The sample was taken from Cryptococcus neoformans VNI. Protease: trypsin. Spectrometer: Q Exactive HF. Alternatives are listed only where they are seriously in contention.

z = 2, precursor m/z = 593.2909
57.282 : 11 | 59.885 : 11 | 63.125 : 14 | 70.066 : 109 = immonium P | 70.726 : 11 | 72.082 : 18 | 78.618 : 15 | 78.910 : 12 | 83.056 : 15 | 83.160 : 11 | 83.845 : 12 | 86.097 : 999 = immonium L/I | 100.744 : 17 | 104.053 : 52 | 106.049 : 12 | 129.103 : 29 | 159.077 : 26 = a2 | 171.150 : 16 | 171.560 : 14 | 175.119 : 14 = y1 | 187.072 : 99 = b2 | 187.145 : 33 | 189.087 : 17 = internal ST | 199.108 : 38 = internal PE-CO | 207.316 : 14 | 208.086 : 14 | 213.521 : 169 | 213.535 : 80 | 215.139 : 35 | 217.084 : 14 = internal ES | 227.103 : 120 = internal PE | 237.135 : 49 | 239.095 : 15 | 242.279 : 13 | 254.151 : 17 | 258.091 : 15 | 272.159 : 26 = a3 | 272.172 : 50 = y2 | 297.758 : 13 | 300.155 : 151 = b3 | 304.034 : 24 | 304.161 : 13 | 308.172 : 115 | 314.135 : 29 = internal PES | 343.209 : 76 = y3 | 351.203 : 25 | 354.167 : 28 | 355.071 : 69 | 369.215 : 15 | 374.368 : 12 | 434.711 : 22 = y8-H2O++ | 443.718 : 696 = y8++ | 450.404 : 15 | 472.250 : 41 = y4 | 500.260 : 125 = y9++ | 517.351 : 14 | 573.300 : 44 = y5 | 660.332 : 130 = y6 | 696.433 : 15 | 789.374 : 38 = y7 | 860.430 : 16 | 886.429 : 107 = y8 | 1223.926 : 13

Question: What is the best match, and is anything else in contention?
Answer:
- ADLPESTEAPR | high, 99%

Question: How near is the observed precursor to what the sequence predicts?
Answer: We calculate m/z 593.2909, so the error is -0.1 ppm.

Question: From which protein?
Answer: Heat shock 70kDa protein 4 (CNAG_06208, J9W2T4), residues 187 to 197.

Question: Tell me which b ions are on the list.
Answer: b2 and b3.

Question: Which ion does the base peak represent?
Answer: It is immonium L/I at m/z 86.097: the immonium ion of leucine or isoleucine.